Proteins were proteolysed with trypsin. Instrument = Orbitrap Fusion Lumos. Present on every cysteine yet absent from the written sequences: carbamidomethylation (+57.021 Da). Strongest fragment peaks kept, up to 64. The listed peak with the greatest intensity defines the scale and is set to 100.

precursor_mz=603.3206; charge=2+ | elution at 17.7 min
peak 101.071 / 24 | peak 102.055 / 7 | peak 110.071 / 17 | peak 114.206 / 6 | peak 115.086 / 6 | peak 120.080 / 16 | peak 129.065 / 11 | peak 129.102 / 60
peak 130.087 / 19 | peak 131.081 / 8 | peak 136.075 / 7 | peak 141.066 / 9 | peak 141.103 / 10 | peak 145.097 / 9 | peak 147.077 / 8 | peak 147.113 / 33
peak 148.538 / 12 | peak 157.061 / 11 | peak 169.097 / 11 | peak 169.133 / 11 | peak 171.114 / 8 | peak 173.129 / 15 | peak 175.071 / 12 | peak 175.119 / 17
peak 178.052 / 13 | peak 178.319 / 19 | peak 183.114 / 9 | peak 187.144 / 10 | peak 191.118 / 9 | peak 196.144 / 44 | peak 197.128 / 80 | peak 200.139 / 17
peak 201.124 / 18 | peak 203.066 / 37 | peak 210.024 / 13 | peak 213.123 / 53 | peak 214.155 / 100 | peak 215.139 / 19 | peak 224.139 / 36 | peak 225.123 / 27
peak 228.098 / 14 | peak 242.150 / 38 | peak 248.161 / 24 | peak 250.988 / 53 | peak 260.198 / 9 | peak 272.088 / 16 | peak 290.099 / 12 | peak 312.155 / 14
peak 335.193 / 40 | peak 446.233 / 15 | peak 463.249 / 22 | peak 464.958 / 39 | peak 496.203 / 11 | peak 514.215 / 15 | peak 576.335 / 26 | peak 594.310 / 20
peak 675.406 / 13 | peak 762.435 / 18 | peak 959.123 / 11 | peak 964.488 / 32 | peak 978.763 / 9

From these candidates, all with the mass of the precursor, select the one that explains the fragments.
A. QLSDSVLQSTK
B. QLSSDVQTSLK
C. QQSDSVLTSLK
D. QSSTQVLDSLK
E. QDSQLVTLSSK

A = QLSDSVLQSTK. The counts of b and y ions that match are 9 for A, 6 for B, 2 for C, 2 for D and 1 for E.

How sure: near certain
Labelled peaks: 214.155 a2 | 129.102 y1-H2O | 335.193 y3 | 242.150 b2 | 224.139 b2-H2O | 147.113 y1 | 964.488 y9 | 225.123 b2-NH3 | 576.335 y5 | 248.161 y2 | 101.071 a1 | 463.249 y4 | 130.087 y1-NH3 | 762.435 y7 | 272.088 int SDS-H2O | 514.215 b5-NH3 | 312.155 b3-NH3 | 675.406 y6 | 290.099 int SDS